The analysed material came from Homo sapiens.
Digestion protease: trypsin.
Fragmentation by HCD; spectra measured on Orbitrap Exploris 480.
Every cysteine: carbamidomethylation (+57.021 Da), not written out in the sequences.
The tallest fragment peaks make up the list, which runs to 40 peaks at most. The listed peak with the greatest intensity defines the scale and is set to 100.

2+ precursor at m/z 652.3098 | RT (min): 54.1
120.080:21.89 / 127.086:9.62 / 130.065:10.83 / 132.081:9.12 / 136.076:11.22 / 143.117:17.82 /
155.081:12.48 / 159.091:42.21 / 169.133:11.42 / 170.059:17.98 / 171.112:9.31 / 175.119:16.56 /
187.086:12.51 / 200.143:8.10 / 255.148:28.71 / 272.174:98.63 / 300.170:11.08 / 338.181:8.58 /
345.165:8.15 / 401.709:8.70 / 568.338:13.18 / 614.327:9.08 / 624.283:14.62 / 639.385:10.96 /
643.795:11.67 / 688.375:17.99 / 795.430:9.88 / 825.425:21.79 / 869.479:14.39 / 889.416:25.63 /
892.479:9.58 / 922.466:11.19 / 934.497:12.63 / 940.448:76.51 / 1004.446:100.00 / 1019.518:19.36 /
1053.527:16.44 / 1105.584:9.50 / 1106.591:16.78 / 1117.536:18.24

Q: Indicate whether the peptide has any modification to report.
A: Yes, it is modified: oxidation on M6.

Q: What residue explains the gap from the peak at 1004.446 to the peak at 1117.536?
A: Spacing 113.090 -> leucine or isoleucine (L/I), residue mass 113.084.

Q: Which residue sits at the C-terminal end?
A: R, arginine.

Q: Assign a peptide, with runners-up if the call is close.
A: WIDGAM[Oxidation]YLYR
Probability correct: 99%

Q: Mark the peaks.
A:
136.076	imm(Y)
159.091	imm(W)
175.119	y1
272.174	a2
300.170	b2
338.181	y2
614.327	y4
643.795	parent-NH3^2+
825.425	y7-CH4SO
889.416	y7
940.448	y8-CH4SO
1004.446	y8
1053.527	y9-CH4SO
1117.536	y9

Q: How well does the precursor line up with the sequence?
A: The m/z calculates to 652.3106, so the error is -1.3 ppm.

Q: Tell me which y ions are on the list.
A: y1, y2, y4, y7, y8 and y9.

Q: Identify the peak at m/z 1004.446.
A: m/z 1004.446 is assigned as y8, that is, the last 8 residues (DGAMYLYR), charge 1+.